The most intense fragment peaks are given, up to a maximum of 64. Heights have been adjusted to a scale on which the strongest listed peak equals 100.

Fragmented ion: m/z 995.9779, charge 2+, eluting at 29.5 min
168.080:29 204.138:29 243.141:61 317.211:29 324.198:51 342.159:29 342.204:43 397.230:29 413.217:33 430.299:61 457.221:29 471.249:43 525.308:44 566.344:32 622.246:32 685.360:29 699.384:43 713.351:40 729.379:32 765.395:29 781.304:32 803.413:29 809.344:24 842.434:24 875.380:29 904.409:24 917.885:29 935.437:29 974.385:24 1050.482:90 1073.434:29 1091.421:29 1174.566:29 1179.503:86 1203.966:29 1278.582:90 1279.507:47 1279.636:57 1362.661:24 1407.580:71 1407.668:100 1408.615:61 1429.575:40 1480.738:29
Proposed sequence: ELVEIEVEDC[+57.0215]C[+57.0215]GQILGK
Match confidence: high
Could also be: none in contention
Modified residues: carbamidomethylation on C10 and carbamidomethylation on C11
Molecular formula: C83H139N21O31S2
Precursor error: +1.3 ppm
Bond coverage: 8 of 16
Observed mass: 1989.941 Da
Order not shown by the fragments: E1-V3, I5-E6, C10-Q13, G16-K17
Assigned peaks:
168.080 29 ?
204.138 29 y_2
243.141 61 ?
317.211 29 ?
324.198 51 b_3-H2O
342.159 29 ?
342.204 43 b_3
397.230 29 ?
413.217 33 ?
430.299 61 y_4
457.221 29 ?
471.249 43 b_4
525.308 44 ?
566.344 32 ?
622.246 32 ?
685.360 29 ?
699.384 43 ?
713.351 40 ?
729.379 32 ?
765.395 29 ?
781.304 32 ?
803.413 29 ?
809.344 24 ?
842.434 24 ?
875.380 29 ?
904.409 24 ?
917.885 29 ?
935.437 29 y_8
974.385 24 ?
1050.482 90 y_9
1073.434 29 ?
1091.421 29 ?
1174.566 29 ?
1179.503 86 y_10
1203.966 29 ?
1278.582 90 y_11
1279.507 47 ?
1279.636 57 ?
1362.661 24 ?
1407.580 71 ?
1407.668 100 ?
1408.615 61 ?
1429.575 40 ?
1480.738 29 ?

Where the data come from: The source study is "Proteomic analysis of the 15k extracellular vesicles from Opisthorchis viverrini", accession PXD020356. The sample was taken from Opisthorchis viverrini. Conditions of this sample: material: extracellular vesicles pelleting at 15,000 g (microvesicles); extract: EV cargo (luminal) proteins. Digestion: trypsin. The mass spectrometer was TripleTOF 6600.